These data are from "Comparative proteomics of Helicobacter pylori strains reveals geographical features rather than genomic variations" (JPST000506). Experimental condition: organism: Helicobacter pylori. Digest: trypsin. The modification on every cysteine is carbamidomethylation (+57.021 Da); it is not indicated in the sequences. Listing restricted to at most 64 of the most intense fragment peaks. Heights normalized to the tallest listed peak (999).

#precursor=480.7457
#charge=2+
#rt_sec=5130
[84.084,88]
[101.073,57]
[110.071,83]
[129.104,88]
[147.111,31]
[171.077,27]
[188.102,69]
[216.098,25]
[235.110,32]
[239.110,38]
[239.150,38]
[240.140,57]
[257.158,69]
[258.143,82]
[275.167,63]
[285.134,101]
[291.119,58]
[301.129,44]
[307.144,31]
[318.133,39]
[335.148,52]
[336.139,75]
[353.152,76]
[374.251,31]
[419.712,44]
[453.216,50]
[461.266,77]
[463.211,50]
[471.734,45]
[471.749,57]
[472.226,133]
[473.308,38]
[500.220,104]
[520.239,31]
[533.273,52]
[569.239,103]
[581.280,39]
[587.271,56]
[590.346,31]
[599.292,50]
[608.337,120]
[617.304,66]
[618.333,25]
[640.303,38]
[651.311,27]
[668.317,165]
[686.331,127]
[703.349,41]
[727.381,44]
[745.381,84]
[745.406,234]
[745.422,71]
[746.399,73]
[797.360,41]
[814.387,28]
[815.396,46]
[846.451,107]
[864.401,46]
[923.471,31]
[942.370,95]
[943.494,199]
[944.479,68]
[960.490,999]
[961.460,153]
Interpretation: NTHFSVQK - 0.99
Mods: none
Chemical formula: C42H65N13O13
Calculated monoisotopic mass: 959.4825 Da
Precursor mass error: -5.9 ppm
Organism: Helicobacter pylori
Fragment matches: 110.071 (immonium H), 147.111 (y1), 188.102 (a2), 216.098 (b2), 257.158 (y2-H2O), 258.143 (y2-NH3), 275.167 (y2), 335.148 (b3-H2O), 353.152 (b3), 461.266 (y4), 471.749 (parent-H2O^2), 472.226 (parent-NH3^2), 500.220 (b4), 569.239 (b5-H2O), 608.337 (y5), 668.317 (b6-H2O), 686.331 (b6), 727.381 (y6-H2O), 745.406 (y6), 797.360 (b7-NH3), 814.387 (b7), 846.451 (y7), 960.490 (parent)